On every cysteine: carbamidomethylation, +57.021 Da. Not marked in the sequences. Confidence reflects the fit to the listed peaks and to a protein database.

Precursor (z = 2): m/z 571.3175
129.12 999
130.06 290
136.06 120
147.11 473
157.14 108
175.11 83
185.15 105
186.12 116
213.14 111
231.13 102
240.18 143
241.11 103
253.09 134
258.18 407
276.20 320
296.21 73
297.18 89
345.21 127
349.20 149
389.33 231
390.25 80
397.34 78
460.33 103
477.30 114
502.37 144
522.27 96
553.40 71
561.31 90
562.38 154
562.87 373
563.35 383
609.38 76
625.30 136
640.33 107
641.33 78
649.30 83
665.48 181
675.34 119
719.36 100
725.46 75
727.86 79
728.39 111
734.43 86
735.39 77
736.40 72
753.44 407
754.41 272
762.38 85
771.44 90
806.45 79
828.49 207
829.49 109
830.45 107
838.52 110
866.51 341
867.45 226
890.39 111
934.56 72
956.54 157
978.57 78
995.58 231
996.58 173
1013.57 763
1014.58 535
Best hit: KGQYYLLEK - 0.99
Mods: none; Formula: C54H84N12O15; Monoisotopic mass: 1140.6179 Da; Precursor mass error: +2.2 ppm; Explained intensity: 60%; Cleavages seen: 8 of 8; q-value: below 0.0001; Taxon: Nitrosopumilus maritimus; Precursor neutral mass: 1140.620 Da; Order not shown by the fragments: none
Peak assignments:
147.11,y1
276.20,y2
389.33,y3
502.37,y4
665.48,y5
828.49,y6
956.54,y7
1013.57,y8
186.12,b2
477.30,b4
640.33,b5
753.44,b6
866.51,b7
995.58,b8
129.12,y1-H2O
258.18,y2-H2O
296.21,b3-H2O
297.18,b3-NH3
460.33,b4-NH3
978.57,b8-NH3
725.46,a6
838.52,a7
562.38,parent-H2O(2+)
136.06,Y immonium
390.25,y3 iso1
829.49,y6 iso1
867.45,b7 iso1
1014.58,y8 iso1

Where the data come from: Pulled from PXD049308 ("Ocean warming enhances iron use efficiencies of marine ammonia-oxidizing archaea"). Sample species: Nitrosopumilus maritimus SCM1. The sample: strain: SCM1; material: whole cells; medium: trace metal clean medium with 1 mM ammonia. The protein sample was treated with trypsin for digestion. The instrument used was Orbitrap Fusion. Fragments were measured at unit resolution, so match them within 0.5 m/z.